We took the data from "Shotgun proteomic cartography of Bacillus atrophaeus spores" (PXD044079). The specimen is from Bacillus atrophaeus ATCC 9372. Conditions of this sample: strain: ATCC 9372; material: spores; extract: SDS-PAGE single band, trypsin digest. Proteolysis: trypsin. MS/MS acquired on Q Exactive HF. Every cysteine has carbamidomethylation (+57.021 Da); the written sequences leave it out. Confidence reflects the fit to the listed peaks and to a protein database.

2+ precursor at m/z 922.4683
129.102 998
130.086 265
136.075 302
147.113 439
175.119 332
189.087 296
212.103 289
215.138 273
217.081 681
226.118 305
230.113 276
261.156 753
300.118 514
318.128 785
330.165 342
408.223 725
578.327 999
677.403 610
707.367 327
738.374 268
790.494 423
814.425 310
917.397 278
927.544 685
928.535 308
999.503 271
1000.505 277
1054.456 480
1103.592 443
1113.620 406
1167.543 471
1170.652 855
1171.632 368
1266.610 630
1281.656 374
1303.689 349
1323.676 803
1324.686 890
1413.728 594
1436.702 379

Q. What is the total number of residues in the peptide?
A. Residue count: 16.

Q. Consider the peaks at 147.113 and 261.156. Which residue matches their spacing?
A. Gap: 114.043 | Match: asparagine (N) | Residue mass: 114.043

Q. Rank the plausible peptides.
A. SETLDQGWHLVGLFNK
Assignment confidence: 99%

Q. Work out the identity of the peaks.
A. y5 = 578.327, y1-H2O = 129.102, y10 = 1170.652, b3 = 318.128, y2 = 261.156, y3 = 408.223, y8 = 927.544, b2 = 217.081, b11 = 1266.610, y6 = 677.403, y12 = 1413.728, b3-H2O = 300.118, b9 = 1054.456, b10 = 1167.543, y1 = 147.113, y9 = 1113.620, b13 = 1436.702, internal-TLD = 330.165, y12(2+) = 707.367, y14(2+) = 814.425, a2 = 189.087, b8 = 917.397, internal-TL = 215.138, y1-NH3 = 130.086

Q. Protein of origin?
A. Band 7 domain-containing protein (BATR1942_06930, A0ABM5LX77), residues 53 to 68.

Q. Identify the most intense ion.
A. m/z 578.327 is y5: the last 5 residues (GLFNK), charge 1+.

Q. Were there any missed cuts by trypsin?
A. Zero missed sites.